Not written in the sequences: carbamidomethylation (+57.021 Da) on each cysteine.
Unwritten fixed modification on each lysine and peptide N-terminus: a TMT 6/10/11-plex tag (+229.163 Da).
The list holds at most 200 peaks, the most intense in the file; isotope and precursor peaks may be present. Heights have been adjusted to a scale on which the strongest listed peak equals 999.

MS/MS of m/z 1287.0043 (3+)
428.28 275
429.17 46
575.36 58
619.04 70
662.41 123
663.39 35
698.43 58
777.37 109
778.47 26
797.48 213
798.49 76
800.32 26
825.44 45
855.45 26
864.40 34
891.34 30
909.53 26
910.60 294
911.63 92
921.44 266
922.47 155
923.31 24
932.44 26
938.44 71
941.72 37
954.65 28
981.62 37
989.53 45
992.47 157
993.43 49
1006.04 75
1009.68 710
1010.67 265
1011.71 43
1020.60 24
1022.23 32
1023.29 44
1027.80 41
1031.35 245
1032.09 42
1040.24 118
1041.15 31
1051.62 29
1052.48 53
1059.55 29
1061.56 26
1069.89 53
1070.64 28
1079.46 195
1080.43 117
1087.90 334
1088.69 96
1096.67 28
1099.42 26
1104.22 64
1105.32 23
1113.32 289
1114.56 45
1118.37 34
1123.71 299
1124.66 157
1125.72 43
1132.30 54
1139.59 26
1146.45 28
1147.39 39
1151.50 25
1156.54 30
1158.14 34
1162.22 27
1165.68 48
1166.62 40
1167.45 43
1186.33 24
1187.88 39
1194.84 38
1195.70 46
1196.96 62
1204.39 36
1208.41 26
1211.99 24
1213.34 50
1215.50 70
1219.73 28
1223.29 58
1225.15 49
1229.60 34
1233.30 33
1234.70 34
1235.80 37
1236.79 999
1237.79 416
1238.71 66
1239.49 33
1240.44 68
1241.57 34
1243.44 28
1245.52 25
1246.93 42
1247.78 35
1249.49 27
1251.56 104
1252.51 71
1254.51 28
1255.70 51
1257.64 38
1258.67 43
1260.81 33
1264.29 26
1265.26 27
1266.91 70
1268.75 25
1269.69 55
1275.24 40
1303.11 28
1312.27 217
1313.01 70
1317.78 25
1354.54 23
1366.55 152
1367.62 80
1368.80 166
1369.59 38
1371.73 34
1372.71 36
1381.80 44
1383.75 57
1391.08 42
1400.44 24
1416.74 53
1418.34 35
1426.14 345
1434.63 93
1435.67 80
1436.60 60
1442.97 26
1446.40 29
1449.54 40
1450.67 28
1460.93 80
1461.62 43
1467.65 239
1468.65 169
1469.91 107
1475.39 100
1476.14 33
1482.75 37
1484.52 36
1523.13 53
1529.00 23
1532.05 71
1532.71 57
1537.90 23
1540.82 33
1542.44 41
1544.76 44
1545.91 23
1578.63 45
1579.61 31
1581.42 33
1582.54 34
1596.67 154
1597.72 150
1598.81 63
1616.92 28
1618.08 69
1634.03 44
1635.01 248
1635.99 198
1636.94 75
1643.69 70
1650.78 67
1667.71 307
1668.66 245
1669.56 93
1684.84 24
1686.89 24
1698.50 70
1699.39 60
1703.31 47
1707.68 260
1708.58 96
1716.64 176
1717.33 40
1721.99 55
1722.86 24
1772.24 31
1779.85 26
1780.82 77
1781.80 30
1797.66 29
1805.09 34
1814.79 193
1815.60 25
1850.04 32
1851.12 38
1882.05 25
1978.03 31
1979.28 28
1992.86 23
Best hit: LLNQVLVNLPTSISQQTIAETDGDSAGSDSFPVGR (0.99)
Modified residues: only the fixed ones
Chemical formula: C163[13C]4H273N44[15N]O59
Mass error: +1.6 ppm
Bonds covered: 24 of 34
Protein match: Protein SLC31A2 (SLC31A2, O15432)
Species: Homo sapiens
Residues whose order the peaks leave open: L1-Q4, P10-I13, Q16-T17, G23-D24, P32-V33, G34-R35
Ions assigned:
y4: 428.28
y4 iso1: 429.17
y5: 575.36
y6: 662.41
y6 iso1: 663.39
b4: 698.43
y7: 777.37
y7 iso1: 778.47
b5: 797.48
b5 iso1: 798.49
y8: 864.40
b6: 910.60
b6 iso1: 911.63
y9: 921.44
y9 iso1: 922.47
y10: 992.47
y10 iso1: 993.43
b7: 1009.68
b7 iso1: 1010.67
b17-H2O++: 1031.35
b17++: 1040.24
y11: 1079.46
y11 iso1: 1080.43
b18-H2O++: 1087.90
y22++: 1113.32
b8: 1123.71
b8 iso1: 1124.66
b9: 1236.79
b9 iso1: 1237.79
y13: 1251.56
y13 iso1: 1252.51
y26++: 1312.27
y14: 1366.55
y14 iso1: 1367.62
y27++: 1368.80
y28++: 1426.14
b25++: 1434.63
b26-H2O++: 1460.93
y15: 1467.65
y15 iso1: 1468.65
b26++: 1469.91
y29++: 1475.39
y16-H2O: 1578.63
y16: 1596.67
y16 iso1: 1597.72
b13: 1635.01
b13 iso1: 1635.99
y17: 1667.71
y17 iso1: 1668.66
b31++: 1716.64
b14: 1721.99
b14 iso1: 1722.86
y18: 1780.82
y18 iso1: 1781.80
b33++: 1814.79
b15: 1850.04
b15 iso1: 1851.12

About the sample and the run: Organism of origin: Homo sapiens. Conditions of this sample: fraction: 5. Proteolysis was carried out with trypsin. MS/MS on Orbitrap Fusion Lumos, fragmentation by CID. Low-resolution MS/MS; allow 0.5 m/z on fragment masses.